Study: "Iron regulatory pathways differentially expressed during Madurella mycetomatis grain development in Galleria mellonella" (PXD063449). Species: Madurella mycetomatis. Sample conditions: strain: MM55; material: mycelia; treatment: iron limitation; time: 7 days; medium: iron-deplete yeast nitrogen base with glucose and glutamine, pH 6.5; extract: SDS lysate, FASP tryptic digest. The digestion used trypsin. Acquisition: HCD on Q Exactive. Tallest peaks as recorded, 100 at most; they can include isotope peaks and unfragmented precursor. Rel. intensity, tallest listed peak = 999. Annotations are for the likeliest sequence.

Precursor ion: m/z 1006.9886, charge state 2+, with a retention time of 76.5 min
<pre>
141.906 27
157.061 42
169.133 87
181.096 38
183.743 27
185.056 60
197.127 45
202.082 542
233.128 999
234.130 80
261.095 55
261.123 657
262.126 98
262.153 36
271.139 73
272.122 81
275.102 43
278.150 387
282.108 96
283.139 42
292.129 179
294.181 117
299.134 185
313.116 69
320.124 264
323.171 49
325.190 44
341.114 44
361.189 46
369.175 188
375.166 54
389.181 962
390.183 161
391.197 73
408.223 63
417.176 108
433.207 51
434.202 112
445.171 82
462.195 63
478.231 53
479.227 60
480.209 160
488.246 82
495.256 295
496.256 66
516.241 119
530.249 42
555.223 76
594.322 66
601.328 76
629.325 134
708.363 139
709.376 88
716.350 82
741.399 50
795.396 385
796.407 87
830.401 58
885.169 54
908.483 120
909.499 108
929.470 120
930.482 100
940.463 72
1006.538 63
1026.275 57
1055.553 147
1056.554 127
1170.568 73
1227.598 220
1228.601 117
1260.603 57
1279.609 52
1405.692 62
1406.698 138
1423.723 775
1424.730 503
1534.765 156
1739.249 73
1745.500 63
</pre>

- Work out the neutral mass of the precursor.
  2011.963 Da, calculated as (m/z − 1.00728) × 2.

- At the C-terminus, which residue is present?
  Lysine, written K.

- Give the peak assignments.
  294.181 → y2
408.223 → y3
495.256 → y4
594.322 → y5
708.363 → y6
795.396 → y7
908.483 → y8
1055.553 → y9
1170.568 → y10
1227.598 → y11
1423.723 → y13
202.082 → b2
299.134 → b3
462.195 → b4
391.197 → y3-NH3
478.231 → y4-NH3
1405.692 → y13-H2O
1406.698 → y13-NH3
1534.765 → y14-NH3
185.056 → b2-NH3
282.108 → b3-NH3
445.171 → b4-NH3
271.139 → a3
434.202 → a4
272.122 → internal VGD
320.124 → internal GDF
369.175 → internal PVGD
375.166 → internal NPY
389.181 → internal PYQ
433.207 → internal GDFL
488.246 → internal YQPV
516.241 → internal PVGDF
629.325 → internal PVGDFL
390.183 → internal PYQ M+1
496.256 → y4 M+1
796.407 → y7 M+1
1056.554 → y9 M+1
1228.601 → y11 M+1
1424.730 → y13 M+1

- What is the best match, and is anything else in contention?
  SNPYQPVGDFLSNVSNFK
Conf.: 99%

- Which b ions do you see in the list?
  b2, b3 and b4.